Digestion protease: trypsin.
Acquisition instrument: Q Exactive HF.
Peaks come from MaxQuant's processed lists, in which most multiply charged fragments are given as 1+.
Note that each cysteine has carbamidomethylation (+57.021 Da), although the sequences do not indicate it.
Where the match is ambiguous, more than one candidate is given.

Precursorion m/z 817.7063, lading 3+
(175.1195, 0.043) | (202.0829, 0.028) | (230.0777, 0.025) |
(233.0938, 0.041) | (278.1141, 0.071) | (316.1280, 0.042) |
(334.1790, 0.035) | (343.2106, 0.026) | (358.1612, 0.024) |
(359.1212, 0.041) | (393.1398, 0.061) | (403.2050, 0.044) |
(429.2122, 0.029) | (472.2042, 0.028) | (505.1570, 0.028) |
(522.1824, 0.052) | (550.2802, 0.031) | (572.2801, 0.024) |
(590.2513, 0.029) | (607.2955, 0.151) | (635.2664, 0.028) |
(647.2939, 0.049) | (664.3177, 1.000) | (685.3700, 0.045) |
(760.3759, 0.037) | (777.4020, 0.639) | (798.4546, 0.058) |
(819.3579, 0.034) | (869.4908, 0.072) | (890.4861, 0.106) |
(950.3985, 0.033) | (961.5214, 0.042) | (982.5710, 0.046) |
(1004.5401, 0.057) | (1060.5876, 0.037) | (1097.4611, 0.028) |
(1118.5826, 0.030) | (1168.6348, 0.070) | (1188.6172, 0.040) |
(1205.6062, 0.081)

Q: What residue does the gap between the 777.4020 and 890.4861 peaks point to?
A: The observed gap, 113.0841, agrees with the residue mass of leucine or isoleucine (L/I), 113.0841.

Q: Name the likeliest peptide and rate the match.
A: YNDELTMTFMSNNLIGGFNNR (99%)

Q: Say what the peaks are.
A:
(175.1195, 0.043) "y1" | (202.0829, 0.028) "internal SN" | (230.0777, 0.025) "internal ND" |
(233.0938, 0.041) "internal TM" | (278.1141, 0.071) "b2" | (316.1280, 0.042) "internal SNN" |
(334.1790, 0.035) "unassigned" | (343.2106, 0.026) "unassigned" | (358.1612, 0.024) "internal DEL" |
(359.1212, 0.041) "internal NDE" | (393.1398, 0.061) "b3" | (403.2050, 0.044) "y3" |
(429.2122, 0.029) "internal SNNL" | (472.2042, 0.028) "internal NDEL" | (505.1570, 0.028) "b4-NH3" |
(522.1824, 0.052) "b4" | (550.2802, 0.031) "y4" | (572.2801, 0.024) "unassigned" |
(590.2513, 0.029) "unassigned" | (607.2955, 0.151) "y5" | (635.2664, 0.028) "b5" |
(647.2939, 0.049) "y6-NH3" | (664.3177, 1.000) "y6" | (685.3700, 0.045) "unassigned" |
(760.3759, 0.037) "y7-NH3" | (777.4020, 0.639) "y7" | (798.4546, 0.058) "unassigned" |
(819.3579, 0.034) "unassigned" | (869.4908, 0.072) "unassigned" | (890.4861, 0.106) "y8" |
(950.3985, 0.033) "b8-H2O" | (961.5214, 0.042) "unassigned" | (982.5710, 0.046) "unassigned" |
(1004.5401, 0.057) "unassigned" | (1060.5876, 0.037) "unassigned" | (1097.4611, 0.028) "b9-H2O" |
(1118.5826, 0.030) "y10" | (1168.6348, 0.070) "unassigned" | (1188.6172, 0.040) "unassigned" |
(1205.6062, 0.081) "y11"

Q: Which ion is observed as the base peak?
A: m/z 664.3177: y6, the last 6 residues (GGFNNR), charge 1+.

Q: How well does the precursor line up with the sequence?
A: Theoretical m/z = 817.7071, thus error = -1.0 ppm.